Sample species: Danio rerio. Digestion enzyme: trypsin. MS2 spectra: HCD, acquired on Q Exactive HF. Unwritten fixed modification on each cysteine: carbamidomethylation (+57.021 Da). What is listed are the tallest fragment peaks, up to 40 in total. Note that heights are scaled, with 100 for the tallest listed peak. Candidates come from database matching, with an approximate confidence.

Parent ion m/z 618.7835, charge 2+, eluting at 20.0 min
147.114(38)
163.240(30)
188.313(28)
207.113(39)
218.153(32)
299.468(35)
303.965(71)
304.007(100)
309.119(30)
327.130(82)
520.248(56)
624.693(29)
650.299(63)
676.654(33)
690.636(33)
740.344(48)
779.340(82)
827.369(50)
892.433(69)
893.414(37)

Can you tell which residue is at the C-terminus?
Lysine [K].

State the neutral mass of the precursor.
In daltons, 1235.552, from (m/z − 1.00728) × 2.

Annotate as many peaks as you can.
| m/z | ion |
|---|---|
| 147.11 | y1 |
| 218.15 | y2 |
| 650.30 | y6 |
| 779.34 | y7 |
| 892.43 | y8 |
| 327.13 | b3-H2O |

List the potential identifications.
ESQLEESTDAK
Estimated confidence: near certain

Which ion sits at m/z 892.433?
The identity of the m/z 892.433 peak is y8: the last 8 residues (LEESTDAK), charge 1+.

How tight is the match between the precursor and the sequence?
Compared with the calculated m/z (618.7831), the error amounts to +0.6 ppm.

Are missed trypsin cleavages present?
Missed cleavages: none.

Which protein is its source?
Caskin-1 isoform X1 (si:dkeyp-9d4.3, A0A8M3AXR1), residues 732 to 742.